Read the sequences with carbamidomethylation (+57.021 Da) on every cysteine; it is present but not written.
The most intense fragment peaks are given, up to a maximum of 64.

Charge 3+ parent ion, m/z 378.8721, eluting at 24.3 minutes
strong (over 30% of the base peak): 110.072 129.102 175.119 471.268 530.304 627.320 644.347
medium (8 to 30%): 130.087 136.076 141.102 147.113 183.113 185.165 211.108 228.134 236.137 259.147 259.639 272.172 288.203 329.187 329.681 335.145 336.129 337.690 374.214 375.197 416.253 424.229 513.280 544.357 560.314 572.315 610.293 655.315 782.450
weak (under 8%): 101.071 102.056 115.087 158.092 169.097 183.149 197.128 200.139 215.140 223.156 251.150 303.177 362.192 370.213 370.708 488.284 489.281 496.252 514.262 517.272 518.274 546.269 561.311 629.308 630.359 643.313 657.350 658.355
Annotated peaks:
y(1) +R 175.119
y(2) +Q 303.177
y(3) +A 374.214
y(4) +P 471.268
y(4)^2 236.137
y(5) +T 572.315
y(7) +PL 782.450
y(1)-NH3 158.092
b(3)-H2O 335.145
b(3)-NH3 336.129
b(5)-NH3 546.269
a(1) 101.071
imm H 110.072
Proposed peptide: QSHPLTPAQR
Reliability: almost certain
Modifications: none
Formula: C48H79N17O15
Calculated monoisotopic mass: 1133.5942 Da
Mass error: +0.3 ppm
Intensity explained: 25%
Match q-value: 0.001
Protein match: UDP-glucuronosyltransferase 3A1 (Ugt3a1, Q3UP75)
Protein positions: 445-454
Measured neutral mass: 1133.594 Da

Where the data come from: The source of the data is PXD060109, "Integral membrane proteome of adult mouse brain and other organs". Species: Mus musculus. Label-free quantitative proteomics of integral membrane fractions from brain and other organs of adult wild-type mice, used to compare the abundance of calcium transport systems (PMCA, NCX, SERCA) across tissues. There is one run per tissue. Sample details: genotype: wild type; material: kidney; extract: integral membrane fraction (carbonate-extracted); time: adult. Digestion enzyme: trypsin.